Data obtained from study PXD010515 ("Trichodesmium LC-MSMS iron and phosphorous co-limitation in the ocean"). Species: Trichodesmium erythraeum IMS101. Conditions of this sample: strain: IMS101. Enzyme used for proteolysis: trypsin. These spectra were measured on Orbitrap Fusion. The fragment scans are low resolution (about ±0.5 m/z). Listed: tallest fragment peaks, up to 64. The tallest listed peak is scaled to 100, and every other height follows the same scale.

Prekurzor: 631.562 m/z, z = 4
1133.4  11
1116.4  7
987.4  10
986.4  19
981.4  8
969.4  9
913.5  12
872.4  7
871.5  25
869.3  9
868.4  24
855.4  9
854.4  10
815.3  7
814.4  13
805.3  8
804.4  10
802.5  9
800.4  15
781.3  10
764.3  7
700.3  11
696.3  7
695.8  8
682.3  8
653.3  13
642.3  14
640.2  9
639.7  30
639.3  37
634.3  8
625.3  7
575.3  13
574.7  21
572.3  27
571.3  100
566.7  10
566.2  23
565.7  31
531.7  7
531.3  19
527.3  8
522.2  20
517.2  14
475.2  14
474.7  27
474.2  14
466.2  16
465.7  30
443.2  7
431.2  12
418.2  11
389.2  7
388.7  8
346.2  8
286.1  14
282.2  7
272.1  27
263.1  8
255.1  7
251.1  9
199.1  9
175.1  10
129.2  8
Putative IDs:
- HLM(ox)VHGIGSISEIFDGNEPTTPR | near certain
PTMs: oxidation on M3; Explained intensity: 59%; Bonds covered: 18 of 22; Observed mass: 2522.219 Da; Order not fixed by the main ion series: H1-L2, M3-H5
Interpreted peaks:
571.3  y5
639.3  b12++
565.7  b11-H2O++
465.7  b9-H2O++
572.3  y5 13C
474.7  b9++
272.1  y2
871.5  y8
574.7  b11++
986.4  y9
531.3  b10++
286.1  y5++
474.2  y4
814.4  y7
431.2  b8++
700.3  y6
1133.4  y10
987.4  y9 13C
804.4  b7
854.4  y8-NH3
175.1  y1
969.4  y9-NH3
251.1  b2
695.8  b13++
634.3  b5
346.2  b6++
682.3  y6-H2O
255.1  y2-NH3
872.4  y8 13C
1116.4  y10-NH3
815.3  y7 13C